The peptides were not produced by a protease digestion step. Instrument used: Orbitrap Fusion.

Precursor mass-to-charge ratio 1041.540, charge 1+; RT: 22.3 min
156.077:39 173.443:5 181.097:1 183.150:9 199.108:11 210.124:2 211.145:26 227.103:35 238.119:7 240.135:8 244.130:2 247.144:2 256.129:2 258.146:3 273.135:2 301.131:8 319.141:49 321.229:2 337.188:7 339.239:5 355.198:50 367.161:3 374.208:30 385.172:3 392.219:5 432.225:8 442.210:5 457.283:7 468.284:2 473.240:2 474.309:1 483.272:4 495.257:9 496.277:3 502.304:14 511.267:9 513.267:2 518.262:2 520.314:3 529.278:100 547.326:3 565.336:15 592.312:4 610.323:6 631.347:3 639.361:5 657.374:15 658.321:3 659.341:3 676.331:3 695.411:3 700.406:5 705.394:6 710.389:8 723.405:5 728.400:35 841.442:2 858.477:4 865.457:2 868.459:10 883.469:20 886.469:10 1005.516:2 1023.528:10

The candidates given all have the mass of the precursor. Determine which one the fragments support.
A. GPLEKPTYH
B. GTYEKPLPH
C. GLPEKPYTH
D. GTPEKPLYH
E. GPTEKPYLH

D

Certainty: 99%
Peaks accounted for: y1 156.077, internal TP-H2O 181.097, internal PL-CO 183.150, internal TP 199.108, internal PL 211.145, internal PE 227.103, internal EK-H2O 240.135, b3 256.129, internal EK 258.146, y2-H2O 301.131, y2 319.141, internal PEK-H2O 337.188, internal KPL 339.239, internal PEK 355.198, b4-H2O 367.161, internal PLY 374.208, b4 385.172, y3 432.225, internal EKPL 468.284, b5-H2O 495.257, internal KPLY 502.304, y4-H2O 511.267, b5 513.267, y4 529.278, internal PEKPL 565.336, b6-H2O 592.312, b6 610.323, y5 657.374, a7 695.411, b7-H2O 705.394, b7 723.405, internal PEKPLY 728.400, a8 858.477, y7-H2O 865.457, b8-H2O 868.459, y7 883.469, b8 886.469, p-H2O 1023.528